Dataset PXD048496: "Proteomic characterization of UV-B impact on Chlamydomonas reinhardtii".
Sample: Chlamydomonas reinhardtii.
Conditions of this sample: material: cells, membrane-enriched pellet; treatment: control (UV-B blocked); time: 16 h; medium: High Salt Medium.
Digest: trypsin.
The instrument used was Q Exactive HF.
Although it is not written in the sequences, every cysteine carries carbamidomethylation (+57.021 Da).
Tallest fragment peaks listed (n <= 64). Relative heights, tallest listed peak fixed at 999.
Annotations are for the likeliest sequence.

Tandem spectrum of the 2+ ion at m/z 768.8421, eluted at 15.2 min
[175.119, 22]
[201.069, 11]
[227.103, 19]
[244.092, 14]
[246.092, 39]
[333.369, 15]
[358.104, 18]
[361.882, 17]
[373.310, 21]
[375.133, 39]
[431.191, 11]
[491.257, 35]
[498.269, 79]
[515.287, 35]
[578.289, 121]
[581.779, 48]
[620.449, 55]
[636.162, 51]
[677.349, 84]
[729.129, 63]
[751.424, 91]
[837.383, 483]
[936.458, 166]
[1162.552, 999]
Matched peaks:
| m/z | ion |
|---|---|
| 175.119 | y1 |
| 227.103 | internal EP |
| 244.092 | internal NE |
| 246.092 | b2 |
| 358.104 | b3-NH3 |
| 375.133 | b3 |
| 491.257 | y4 |
| 578.289 | y5 |
| 581.779 | y10^2 |
| 837.383 | y7 |
| 936.458 | y8 |
| 1162.552 | y10 |
Sequence: MNEPEVCVSTTNR (secure)
PTMs: only the fixed ones
Monoisotopic mass: 1535.6708 Da
Precursor mass error: -0.8 ppm
Explained intensity: 79%
Protein match: Aconitase/3-isopropylmalate dehydratase large subunit alpha/beta/alpha domain-containing protein (CHLRE_01g004500v5, A8JG03)
Residues: 438-450
Organism: Chlamydomonas reinhardtii